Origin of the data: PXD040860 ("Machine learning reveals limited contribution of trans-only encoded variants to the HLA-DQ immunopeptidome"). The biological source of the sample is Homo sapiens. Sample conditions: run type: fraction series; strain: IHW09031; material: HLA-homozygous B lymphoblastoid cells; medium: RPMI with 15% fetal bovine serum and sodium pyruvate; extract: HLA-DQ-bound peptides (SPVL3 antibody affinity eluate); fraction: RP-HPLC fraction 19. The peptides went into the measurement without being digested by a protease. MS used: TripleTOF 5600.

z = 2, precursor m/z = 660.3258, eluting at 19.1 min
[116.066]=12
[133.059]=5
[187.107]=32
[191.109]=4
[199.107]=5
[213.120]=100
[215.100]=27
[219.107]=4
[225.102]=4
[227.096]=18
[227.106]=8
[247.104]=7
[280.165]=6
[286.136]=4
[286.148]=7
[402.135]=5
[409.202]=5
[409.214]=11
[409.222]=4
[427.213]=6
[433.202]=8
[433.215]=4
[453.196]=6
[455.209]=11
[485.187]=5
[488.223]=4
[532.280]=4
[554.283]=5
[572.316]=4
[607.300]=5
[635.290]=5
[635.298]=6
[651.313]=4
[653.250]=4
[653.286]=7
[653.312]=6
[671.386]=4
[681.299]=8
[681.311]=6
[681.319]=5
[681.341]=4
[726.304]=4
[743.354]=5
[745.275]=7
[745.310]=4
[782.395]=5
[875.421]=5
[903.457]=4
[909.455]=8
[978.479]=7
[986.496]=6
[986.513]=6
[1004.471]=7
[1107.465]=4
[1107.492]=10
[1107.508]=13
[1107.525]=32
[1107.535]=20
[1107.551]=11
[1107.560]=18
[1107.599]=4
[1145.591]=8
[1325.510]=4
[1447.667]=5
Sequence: EPVTPEPEVEPP (99%)
Modifications: none
Theoretical neutral mass: 1318.6293 Da
Error: +5.9 ppm
Protein: Thioredoxin domain-containing protein 5 (TXNDC5, Q8NBS9)
Residues: 171-182
Taxon: Homo sapiens
Order not fixed by the main ion series: E1-P2, V3-T4, P5-E6, P7-V9
Fragment annotation:
[116.066]=12 (y1)
[133.059]=5 (?)
[187.107]=32 (?)
[191.109]=4 (?)
[199.107]=5 (a2)
[213.120]=100 (y2)
[215.100]=27 (?)
[219.107]=4 (?)
[225.102]=4 (?)
[227.096]=18 (?)
[227.106]=8 (b2)
[247.104]=7 (?)
[280.165]=6 (?)
[286.136]=4 (?)
[286.148]=7 (?)
[402.135]=5 (?)
[409.202]=5 (?)
[409.214]=11 (b4-H2O)
[409.222]=4 (?)
[427.213]=6 (b4)
[433.202]=8 (?)
[433.215]=4 (?)
[453.196]=6 (PEPE internal)
[455.209]=11 (EPEV internal)
[485.187]=5 (?)
[488.223]=4 (?)
[532.280]=4 (?)
[554.283]=5 (?)
[572.316]=4 (?)
[607.300]=5 (?)
[635.290]=5 (?)
[635.298]=6 (b6-H2O)
[651.313]=4 (p-H2O(2+))
[653.250]=4 (?)
[653.286]=7 (?)
[653.312]=6 (b6)
[671.386]=4 (?)
[681.299]=8 (?)
[681.311]=6 (PEPEVE internal)
[681.319]=5 (?)
[681.341]=4 (?)
[726.304]=4 (?)
[743.354]=5 (?)
[745.275]=7 (?)
[745.310]=4 (?)
[782.395]=5 (?)
[875.421]=5 (y8-H2O)
[903.457]=4 (?)
[909.455]=8 (?)
[978.479]=7 (b9)
[986.496]=6 (?)
[986.513]=6 (?)
[1004.471]=7 (?)
[1107.465]=4 (?)
[1107.492]=10 (?)
[1107.508]=13 (?)
[1107.525]=32 (b10)
[1107.535]=20 (?)
[1107.551]=11 (?)
[1107.560]=18 (?)
[1107.599]=4 (?)
[1145.591]=8 (?)
[1325.510]=4 (?)
[1447.667]=5 (?)